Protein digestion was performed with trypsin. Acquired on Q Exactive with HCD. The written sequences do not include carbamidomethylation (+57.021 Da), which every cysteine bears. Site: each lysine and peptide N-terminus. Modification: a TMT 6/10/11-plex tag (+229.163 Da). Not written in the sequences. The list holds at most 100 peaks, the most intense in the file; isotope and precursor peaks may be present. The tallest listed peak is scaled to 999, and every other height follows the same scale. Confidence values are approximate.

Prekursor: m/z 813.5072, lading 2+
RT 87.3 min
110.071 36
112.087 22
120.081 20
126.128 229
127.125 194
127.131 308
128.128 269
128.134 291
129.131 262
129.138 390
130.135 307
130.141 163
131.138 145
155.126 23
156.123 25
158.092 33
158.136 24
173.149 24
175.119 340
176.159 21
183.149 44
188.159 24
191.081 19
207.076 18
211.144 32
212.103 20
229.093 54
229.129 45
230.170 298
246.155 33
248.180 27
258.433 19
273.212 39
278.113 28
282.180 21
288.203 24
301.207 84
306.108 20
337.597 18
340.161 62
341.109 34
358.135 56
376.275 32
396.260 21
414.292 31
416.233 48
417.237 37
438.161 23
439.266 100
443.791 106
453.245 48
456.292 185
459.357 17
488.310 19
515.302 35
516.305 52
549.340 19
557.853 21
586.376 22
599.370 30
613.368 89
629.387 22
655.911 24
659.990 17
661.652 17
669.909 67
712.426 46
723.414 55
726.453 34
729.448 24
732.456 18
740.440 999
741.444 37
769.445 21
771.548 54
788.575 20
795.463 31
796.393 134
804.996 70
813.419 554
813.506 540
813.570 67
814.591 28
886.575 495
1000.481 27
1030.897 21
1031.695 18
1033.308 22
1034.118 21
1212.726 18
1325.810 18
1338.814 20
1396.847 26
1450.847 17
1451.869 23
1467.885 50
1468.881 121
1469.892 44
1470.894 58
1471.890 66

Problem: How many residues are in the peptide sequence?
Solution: 10 residues long.

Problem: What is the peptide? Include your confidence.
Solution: ALKDPNQLIR
Estimated confidence: near certain, 99%

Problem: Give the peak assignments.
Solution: 740.440 [y(6)], 813.506 [precursor^2+], 886.575 [b(4)], 129.138 [reporter], 175.119 [y(1)], 127.131 [reporter], 130.135 [reporter], 230.170 [intact tag], 128.134 [reporter], 128.128 [reporter], 129.131 [reporter], 126.128 [reporter], 127.125 [reporter], 130.141 [reporter], 131.138 [reporter], 613.368 [b(7)^2+], 301.207 [b(1)], 804.996 [precursor-NH3^2+], 669.909 [b(8)^2+], 340.161 [PNQ internal], 723.414 [y(6)-NH3], 771.548 [b(3)], 453.245 [PNQL internal], 273.212 [a(1)], 741.444 [y(6) M+1], 726.453 [b(9)^2+], 158.092 [y(1)-NH3], 414.292 [b(2)], 288.203 [y(2)], 112.087 [imm R-NH3], 586.376 [LKD internal], 1338.814 [b(8)], 212.103 [PN internal], 549.340 [b(6)^2+], 1325.810 [y(9)], 1212.726 [y(8)]